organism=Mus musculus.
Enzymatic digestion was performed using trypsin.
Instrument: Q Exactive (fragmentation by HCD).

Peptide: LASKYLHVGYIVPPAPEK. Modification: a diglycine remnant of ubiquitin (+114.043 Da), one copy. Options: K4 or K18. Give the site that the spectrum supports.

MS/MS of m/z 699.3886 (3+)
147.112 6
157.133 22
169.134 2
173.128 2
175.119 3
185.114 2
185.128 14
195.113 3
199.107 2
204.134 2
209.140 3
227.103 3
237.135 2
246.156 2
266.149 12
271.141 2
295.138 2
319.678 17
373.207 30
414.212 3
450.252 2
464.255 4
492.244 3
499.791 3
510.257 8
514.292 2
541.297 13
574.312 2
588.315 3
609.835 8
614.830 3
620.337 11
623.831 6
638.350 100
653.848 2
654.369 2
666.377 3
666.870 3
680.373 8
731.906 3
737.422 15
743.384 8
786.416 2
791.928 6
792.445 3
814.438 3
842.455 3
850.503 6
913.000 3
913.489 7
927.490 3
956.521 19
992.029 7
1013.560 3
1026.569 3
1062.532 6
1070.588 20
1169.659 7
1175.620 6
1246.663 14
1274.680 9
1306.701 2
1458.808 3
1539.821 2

With the modification at K4, the peptide reads LASK(+114.04)YLHVGYIVPPAPEK. Fits K4, not K18: y3 at 373.207, y6 at 638.350 and y10 at 1070.588.

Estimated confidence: 0.99
Matched peaks:
- 147.112: y1
- 157.133: a2
- 185.128: b2
- 195.113: int. PP
- 199.107: int. PE-CO
- 209.140: int. HV-CO
- 227.103: int. PE
- 237.135: int. HV
- 266.149: int. PPA
- 319.678: y6++
- 373.207: y3
- 414.212: int. YLH
- 464.255: b7++
- 492.244: int. PPAPE
- 514.292: b4
- 541.297: y5
- 614.830: b10-H2O++
- 620.337: y6-H2O
- 623.831: b10++
- 638.350: y6
- 680.373: b11++
- 737.422: y7
- 791.928: y14++
- 850.503: y8
- 913.000: y15++
- 927.490: b7
- 956.521: y16++
- 992.029: y17++
- 1013.560: y9
- 1026.569: b8
- 1070.588: y10
- 1169.659: y11
- 1246.663: b10
- 1306.701: y12
- 1458.808: b12